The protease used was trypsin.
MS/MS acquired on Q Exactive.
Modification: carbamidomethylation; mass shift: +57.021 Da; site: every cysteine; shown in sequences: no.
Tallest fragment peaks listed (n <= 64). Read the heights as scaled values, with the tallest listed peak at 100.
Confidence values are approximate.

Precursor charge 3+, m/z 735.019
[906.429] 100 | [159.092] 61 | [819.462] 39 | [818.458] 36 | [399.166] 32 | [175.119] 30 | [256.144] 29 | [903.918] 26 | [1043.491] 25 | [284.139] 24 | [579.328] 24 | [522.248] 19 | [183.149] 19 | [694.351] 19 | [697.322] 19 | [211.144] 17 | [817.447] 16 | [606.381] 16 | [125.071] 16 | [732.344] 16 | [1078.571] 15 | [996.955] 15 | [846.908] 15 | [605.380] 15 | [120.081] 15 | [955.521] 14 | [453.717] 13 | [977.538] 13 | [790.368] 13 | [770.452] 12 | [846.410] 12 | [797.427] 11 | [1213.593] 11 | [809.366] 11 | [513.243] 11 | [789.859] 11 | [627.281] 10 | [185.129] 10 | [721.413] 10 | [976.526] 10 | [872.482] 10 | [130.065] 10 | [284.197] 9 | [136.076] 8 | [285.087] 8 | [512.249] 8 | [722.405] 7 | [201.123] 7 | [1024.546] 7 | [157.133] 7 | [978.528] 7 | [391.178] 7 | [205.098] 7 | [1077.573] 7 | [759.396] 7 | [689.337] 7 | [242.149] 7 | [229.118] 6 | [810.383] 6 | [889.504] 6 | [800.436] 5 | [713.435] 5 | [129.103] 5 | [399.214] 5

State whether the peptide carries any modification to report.
None.

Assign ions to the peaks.
175.12 = y1 +R, 579.33 = y5, 694.35 = y6 +D, 809.37 = y7 +D, 906.43 = y8 +P, 453.72 = y8^2, 1043.49 = y9 +H, 522.25 = y9^2, 1213.59 = y11 +GI, 732.34 = y13^2 +SY, 789.86 = y14^2 +D, 846.41 = y15^2 +L, 903.92 = y16^2 +D, 996.96 = y17^2 +W, 697.32 = y18^3 +P, 211.14 = b2 +IP, 512.25 = b4 +WD, 513.24 = y9-H2O^2, 183.15 = a2, 201.12 = internal DL-CO, 229.12 = internal DL, 256.14 = internal PW-CO, 284.14 = internal PW, 399.17 = internal PWD, 627.28 = internal PWDLD, 120.08 = imm(F), 136.08 = imm(Y), 159.09 = imm(W), 790.37 = y14^2 isotope, 810.38 = y7 isotope, 846.91 = y15^2 isotope

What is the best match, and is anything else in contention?
IPWDLDSYGIHPDDFSVAR
Confidence in the match: very high
Alternatives: none